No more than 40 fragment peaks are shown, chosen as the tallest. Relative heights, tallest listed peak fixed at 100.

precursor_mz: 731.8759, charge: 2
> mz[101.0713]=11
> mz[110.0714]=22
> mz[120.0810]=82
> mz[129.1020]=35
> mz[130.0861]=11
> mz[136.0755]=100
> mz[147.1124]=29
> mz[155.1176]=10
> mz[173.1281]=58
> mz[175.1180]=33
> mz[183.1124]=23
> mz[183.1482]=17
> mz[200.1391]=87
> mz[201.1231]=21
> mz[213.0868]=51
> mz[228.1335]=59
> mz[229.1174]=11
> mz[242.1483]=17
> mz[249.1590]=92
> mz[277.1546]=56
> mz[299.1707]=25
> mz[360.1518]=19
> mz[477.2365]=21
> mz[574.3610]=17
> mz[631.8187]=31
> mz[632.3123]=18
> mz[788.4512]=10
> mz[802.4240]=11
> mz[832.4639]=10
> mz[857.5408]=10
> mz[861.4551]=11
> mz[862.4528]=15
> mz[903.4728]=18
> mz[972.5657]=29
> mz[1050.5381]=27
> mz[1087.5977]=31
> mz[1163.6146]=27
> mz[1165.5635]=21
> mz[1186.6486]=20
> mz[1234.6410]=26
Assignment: SLPDFTELDLQGK
Confidence: near certain
Formula: C65H103N15O23; Calculated mass: 1461.7351 Da; Error: +1.4 ppm; Matched intensity: 34%; Cleavages seen: 6 of 12; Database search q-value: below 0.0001; Organism: Homo sapiens; Observed mass: 1461.737 Da; Order taken from the database: S1-L2, E7-G12
Assigned peaks:
  101.0713 imm. Q
  120.0810 imm. F
  129.1020 y(1)-H2O
  130.0861 y(1)-NH3
  147.1124 y(1)
  173.1281 a(2)
  183.1124 b(2)-H2O
  201.1231 b(2)
  299.1707 int LQG
  360.1518 int PDF
  631.8187 y(11)++
  802.4240 y(7)
  903.4728 y(8)
  1050.5381 y(9)
  1165.5635 y(10)

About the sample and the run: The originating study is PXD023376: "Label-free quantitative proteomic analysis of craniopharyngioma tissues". The sample was taken from Homo sapiens. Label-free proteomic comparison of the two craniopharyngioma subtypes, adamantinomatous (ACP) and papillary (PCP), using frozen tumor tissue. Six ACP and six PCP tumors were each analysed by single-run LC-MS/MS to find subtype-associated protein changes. Sample details: material: tumor tissue; clinical group: adamantinomatous craniopharyngioma. Digestion enzyme: trypsin. Fragment spectra were generated by HCD and measured on Q Exactive Plus.